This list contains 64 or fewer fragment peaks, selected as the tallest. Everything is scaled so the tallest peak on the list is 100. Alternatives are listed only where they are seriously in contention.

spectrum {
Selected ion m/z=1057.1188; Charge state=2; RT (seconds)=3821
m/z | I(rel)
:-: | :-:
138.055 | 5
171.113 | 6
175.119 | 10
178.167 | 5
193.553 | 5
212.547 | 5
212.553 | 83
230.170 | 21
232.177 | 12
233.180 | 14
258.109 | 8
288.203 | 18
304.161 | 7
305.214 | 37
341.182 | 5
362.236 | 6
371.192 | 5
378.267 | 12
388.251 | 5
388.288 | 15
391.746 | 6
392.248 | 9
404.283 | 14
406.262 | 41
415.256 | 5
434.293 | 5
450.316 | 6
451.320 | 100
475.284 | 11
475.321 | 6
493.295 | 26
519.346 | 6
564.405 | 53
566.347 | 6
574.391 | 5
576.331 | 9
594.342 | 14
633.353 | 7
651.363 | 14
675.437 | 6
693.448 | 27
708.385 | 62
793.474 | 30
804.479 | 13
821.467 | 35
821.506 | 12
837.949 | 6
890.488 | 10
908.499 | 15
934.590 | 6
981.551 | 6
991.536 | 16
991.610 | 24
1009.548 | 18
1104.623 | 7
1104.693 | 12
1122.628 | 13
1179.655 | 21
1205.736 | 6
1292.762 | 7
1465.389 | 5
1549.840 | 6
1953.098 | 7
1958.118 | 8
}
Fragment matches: 171.113 int(GI); 258.109 int(QE); 305.214 intact tag; 371.192 int(LQE); 378.267 a(1); 406.262 b(1); 415.256 int(ISTL); 434.293 y(1)-17; 451.320 y(1); 475.284 b(2)-18; 493.295 b(2); 564.405 y(2); 566.347 a(3); 576.331 b(3)-18; 594.342 b(3); 633.353 b(4)-18; 651.363 b(4); 675.437 y(3)-18; 693.448 y(3); 708.385 b(5); 793.474 a(6); 804.479 y(4)-17; 821.467 b(6); 821.506 y(4); 890.488 b(7)-18; 908.499 b(7); 934.590 y(5); 981.551 a(8); 991.536 b(8)-18; 991.610 y(6); 1009.548 b(8); 1104.623 b(9)-18; 1104.693 y(7); 1122.628 b(9); 1179.655 b(10); 1205.736 y(8); 1549.840 b(13)
Rank 1: [TMTpro]-TSTGGISTLGLQELK[TMTpro] (near certain)
Calculated mass: 2112.2287 Da; Precursor mass error: -2.7 ppm; Explained intensity: 70%; Cleavages seen: 14 of 14; Neutral mass: 2112.223 Da

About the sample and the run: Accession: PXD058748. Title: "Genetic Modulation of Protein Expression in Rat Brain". The origin of the sample is Rattus norvegicus. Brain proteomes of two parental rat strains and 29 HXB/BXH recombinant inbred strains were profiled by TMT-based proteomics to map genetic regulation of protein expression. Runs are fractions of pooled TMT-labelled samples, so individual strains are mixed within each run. Conditions of this sample: material: whole brain. The digesting enzyme was trypsin. The measurements used Orbitrap Fusion as the mass spectrometer and HCD for fragmentation.